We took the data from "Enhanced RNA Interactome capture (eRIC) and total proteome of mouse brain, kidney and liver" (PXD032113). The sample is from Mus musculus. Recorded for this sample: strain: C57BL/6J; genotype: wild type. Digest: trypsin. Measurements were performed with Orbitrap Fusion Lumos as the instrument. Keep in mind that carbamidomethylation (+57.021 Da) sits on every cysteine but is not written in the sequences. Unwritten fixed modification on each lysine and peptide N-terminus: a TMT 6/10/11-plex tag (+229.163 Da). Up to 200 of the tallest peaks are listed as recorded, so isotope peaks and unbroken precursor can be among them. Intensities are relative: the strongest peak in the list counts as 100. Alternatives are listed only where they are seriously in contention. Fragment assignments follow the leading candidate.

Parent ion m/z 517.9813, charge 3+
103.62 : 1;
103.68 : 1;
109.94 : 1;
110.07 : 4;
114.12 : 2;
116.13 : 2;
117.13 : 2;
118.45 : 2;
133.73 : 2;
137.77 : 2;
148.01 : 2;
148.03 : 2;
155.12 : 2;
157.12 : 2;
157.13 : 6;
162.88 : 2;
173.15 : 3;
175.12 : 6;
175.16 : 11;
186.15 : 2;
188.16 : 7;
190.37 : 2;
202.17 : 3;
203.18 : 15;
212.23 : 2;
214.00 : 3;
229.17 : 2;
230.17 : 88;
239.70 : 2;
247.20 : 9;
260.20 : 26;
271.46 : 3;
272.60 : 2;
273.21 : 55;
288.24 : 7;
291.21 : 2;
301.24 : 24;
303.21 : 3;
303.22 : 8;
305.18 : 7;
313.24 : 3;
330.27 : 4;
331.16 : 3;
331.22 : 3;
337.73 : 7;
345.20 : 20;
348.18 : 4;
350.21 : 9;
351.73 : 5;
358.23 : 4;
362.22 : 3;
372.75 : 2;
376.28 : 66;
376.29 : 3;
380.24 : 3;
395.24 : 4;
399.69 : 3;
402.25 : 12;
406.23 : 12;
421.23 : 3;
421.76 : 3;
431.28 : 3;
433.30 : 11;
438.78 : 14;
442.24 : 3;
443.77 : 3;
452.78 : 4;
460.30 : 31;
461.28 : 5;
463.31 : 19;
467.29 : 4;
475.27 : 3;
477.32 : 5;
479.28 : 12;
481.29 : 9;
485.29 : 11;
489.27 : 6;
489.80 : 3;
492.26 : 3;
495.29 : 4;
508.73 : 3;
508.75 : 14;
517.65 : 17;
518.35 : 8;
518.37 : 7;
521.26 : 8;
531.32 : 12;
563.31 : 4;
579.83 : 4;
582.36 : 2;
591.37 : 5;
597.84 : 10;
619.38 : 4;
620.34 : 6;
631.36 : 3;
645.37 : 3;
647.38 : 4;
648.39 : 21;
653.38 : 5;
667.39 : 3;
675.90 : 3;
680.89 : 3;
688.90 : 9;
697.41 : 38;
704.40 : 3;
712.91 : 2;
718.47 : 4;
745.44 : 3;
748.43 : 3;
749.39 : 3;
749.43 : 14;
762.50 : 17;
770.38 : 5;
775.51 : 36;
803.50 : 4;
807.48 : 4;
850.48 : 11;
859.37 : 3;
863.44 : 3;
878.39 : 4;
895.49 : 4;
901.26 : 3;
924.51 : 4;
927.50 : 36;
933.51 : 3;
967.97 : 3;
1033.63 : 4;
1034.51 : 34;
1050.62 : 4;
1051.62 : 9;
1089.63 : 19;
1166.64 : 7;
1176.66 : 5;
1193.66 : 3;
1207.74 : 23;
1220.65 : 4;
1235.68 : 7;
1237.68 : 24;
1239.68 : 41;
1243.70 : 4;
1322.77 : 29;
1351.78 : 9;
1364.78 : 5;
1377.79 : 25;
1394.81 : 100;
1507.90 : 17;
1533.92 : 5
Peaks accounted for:
y1+: 376.28
y2+: 463.31
y3+: 591.37
y4+: 648.39
y5+: 749.43
y6+: 850.48
y7+: 1207.74
b1+: 345.20
b2++: 351.73
b3+: 803.50
b3++: 402.25
b4++: 452.78
b5++: 481.29
b6+: 1089.63
b7+: 1176.66
y4-NH3+: 631.36
b4-H2O++: 443.77
b7-H2O++: 579.83
a3+: 775.51
tag ion: 230.17
Rank 1: DKTTGQSK
Probability: 99%
Next best: -
PTMs: only the fixed ones
Chemical formula: C58[13C]12H121N14[15N]3O21
Share of listed intensity explained: 26%
Cleavages seen: 7 of 7
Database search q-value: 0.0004
Organism: Mus musculus
Order taken from the database: none